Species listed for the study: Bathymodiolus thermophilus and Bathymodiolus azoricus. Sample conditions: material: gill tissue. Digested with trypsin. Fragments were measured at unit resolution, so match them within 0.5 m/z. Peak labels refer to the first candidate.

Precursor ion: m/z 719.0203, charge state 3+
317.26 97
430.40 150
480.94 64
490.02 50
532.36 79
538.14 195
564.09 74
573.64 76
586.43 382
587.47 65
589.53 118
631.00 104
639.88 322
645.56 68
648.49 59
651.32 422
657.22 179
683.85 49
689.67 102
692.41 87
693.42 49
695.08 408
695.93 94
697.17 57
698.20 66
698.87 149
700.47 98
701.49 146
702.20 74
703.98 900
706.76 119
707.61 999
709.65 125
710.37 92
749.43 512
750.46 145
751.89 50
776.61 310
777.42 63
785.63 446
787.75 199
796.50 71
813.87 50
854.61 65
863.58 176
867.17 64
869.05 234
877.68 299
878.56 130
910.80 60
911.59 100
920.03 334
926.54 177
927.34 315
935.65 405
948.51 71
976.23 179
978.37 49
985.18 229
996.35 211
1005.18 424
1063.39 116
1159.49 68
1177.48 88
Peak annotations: {"y3": 317.26, "y4": 430.40, "y6": 586.43, "y7": 749.43, "y8": 877.68, "y9^2": 490.02, "y13^2": 692.41, "y15^2": 796.50, "y17^2": 935.65, "y18^2": 985.18, "y18^3": 657.22, "b10": 1063.39, "b10^2": 532.36, "b11": 1177.48, "b11^2": 589.53, "b12^2": 639.88, "b13^2": 703.98, "b14^2": 785.63, "b15^2": 813.87, "b16^2": 863.58, "b17^2": 920.03, "b18^2": 948.51, "b19^2": 1005.18, "y16-18^2": 869.05, "y17-18^2": 926.54, "y18-18^2": 976.23, "b11-18": 1159.49, "b12-18^2": 631.00, "b13-18^2": 695.08, "b14-18^2": 776.61, "b16-18^2": 854.61, "y6+i": 587.47, "y7+i": 750.46, "y8+i": 878.56}
Best match: ADVDYAHYGANTQYGVIGIK
Confidence: 99%
Mods: none; Elemental formula: C97H143N25O31; Bonds covered: 14 of 19; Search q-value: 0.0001; Observed mass: 2154.039 Da; Order taken from the database: A1-D2, D4-Y5, A6-H7, Y8-A10